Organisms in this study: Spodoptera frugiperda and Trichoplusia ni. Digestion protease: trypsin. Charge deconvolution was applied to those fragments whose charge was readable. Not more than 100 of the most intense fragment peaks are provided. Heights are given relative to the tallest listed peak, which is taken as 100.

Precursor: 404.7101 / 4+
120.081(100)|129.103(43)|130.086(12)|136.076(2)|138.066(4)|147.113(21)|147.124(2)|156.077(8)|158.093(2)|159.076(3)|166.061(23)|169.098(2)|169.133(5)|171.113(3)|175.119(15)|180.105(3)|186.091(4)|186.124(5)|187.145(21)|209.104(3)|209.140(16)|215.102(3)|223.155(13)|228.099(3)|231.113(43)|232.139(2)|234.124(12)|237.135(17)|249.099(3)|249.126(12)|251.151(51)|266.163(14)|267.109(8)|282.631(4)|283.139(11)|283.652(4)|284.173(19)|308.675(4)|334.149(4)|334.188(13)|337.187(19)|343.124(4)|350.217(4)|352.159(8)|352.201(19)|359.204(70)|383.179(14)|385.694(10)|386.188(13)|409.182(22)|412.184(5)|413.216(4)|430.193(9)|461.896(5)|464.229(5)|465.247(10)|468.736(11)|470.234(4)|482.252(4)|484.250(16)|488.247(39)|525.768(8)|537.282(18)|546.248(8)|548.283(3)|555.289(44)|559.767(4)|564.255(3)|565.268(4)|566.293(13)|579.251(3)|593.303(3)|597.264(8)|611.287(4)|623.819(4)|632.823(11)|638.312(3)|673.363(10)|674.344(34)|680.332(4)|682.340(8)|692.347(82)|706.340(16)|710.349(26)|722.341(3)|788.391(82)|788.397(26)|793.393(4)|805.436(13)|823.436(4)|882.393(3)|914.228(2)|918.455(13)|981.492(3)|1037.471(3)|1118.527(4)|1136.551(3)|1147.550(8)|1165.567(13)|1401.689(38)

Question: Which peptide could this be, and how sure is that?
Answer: TIHVDSSALHAAEHK, probability 99%

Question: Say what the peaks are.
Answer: 147.113 is y1 +K, 284.173 is y2 +H, 413.216 is y3 +E, 484.250 is y4 +A, 555.289 is y5 +A, 692.347 is y6 +H, 805.436 is y7 +L, 482.252 is y9++ +SA, 525.768 is y10++ +S, 1165.567 is y11 +D, 632.823 is y12++ +V, 1401.689 is y13 +H, 352.201 is b3 +TIH, 566.293 is b5 +VD, 283.652 is b5++, 129.103 is y1-H2O, 130.086 is y1-NH3, 266.163 is y2-H2O, 537.282 is y5-H2O, 674.344 is y6-H2O, 788.397 is y7-NH3, 1147.550 is y11-H2O, 623.819 is y12-H2O++, 334.188 is b3-H2O, 548.283 is b5-H2O, 722.341 is b7-H2O, 793.393 is b8-H2O, 593.303 is b12-H2O++, 187.145 is a2, 350.217 is internal IHV, 352.159 is internal HVD, 409.182 is internal HAAE, 465.247 is internal IHVD

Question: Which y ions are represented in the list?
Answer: y1, y2, y3, y4, y5, y6, y7, y9, y10, y11, y12 and y13.

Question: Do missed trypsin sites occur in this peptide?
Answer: No, none.

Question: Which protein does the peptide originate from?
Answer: LOW QUALITY PROTEIN: patronin-like (LOC113493110, A0A7E5VEM0, Trichoplusia ni), residues 1459 to 1473.

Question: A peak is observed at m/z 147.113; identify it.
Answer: That's y1 at m/z 147.113, in other words the last residue (K), charge 1+.